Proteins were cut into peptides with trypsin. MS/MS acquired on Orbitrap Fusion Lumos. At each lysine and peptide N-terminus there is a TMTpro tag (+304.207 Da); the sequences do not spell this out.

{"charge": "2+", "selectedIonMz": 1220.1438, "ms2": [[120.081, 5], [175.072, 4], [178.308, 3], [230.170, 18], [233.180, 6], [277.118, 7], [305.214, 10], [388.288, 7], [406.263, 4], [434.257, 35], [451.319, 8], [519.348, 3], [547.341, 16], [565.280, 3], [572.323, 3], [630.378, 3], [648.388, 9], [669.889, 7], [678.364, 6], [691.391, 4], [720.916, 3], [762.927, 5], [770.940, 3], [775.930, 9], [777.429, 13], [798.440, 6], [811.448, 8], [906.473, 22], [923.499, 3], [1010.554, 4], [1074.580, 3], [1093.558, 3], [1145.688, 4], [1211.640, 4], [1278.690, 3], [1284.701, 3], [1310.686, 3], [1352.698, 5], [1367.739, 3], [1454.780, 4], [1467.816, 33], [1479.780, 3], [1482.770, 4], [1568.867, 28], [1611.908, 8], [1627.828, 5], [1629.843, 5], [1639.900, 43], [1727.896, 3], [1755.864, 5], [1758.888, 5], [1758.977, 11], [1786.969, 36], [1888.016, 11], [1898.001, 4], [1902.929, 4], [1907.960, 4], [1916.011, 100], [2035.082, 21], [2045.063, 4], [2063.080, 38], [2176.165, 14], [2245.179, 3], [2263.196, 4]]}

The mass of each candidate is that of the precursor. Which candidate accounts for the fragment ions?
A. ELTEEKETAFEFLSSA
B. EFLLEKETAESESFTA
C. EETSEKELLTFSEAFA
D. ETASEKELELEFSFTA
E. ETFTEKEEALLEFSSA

The peptide is ELTEEKETAFEFLSSA (A). Count of matched b and y ions: 13 for A, 1 for B, 1 for C, 1 for D and 4 for E.

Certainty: confident
What each peak is: {"1916.011": "b11", "1639.900": "b9", "2063.080": "b12", "1786.969": "b10", "434.257": "b1", "1467.816": "b7", "1568.867": "b8", "906.473": "b5", "2035.082": "a12", "547.341": "b2", "2176.165": "b13", "777.429": "b4", "1888.016": "a11", "1758.977": "a10", "305.214": "intact tag", "648.388": "b3", "775.930": "b8-H2O++", "1611.908": "a9", "811.448": "b9-H2O++", "277.118": "int FE", "120.081": "Imm-F", "2045.063": "b12-H2O", "406.263": "a1", "2263.196": "b14", "1898.001": "b11-H2O", "175.072": "int SS", "691.391": "int EEK", "2245.179": "b14-H2O", "630.378": "b3-H2O", "519.348": "a2"}